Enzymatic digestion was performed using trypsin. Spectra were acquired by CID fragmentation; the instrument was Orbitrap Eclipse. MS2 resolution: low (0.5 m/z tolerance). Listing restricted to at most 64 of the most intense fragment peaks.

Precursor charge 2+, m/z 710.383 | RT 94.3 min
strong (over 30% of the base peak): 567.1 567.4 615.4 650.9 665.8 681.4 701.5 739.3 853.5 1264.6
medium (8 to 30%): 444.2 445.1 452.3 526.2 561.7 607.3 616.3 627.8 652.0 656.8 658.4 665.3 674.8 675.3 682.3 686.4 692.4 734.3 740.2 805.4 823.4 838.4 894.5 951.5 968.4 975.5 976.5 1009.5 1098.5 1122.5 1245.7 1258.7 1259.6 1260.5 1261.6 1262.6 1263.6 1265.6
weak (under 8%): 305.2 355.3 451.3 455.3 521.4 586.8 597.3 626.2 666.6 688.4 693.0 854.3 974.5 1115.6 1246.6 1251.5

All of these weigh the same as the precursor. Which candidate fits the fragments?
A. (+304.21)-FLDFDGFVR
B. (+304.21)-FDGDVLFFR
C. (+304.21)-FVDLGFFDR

(B)
b and y ions matched to peaks: 4 for A, 10 for B and 4 for C.

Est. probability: 0.99
What each peak is:
- 305.2: y2-NH3
- 451.3: y3-H2O
- 452.3: b1
- 567.1: b2
- 681.4: y5
- 682.3: y5 M+1
- 701.5: precursor-H2O++
- 739.3: b4
- 740.2: b4 M+1
- 838.4: b5
- 853.5: y7
- 951.5: b6
- 968.4: y8
- 1098.5: b7
- 1245.7: b8
- 1246.6: b8 M+1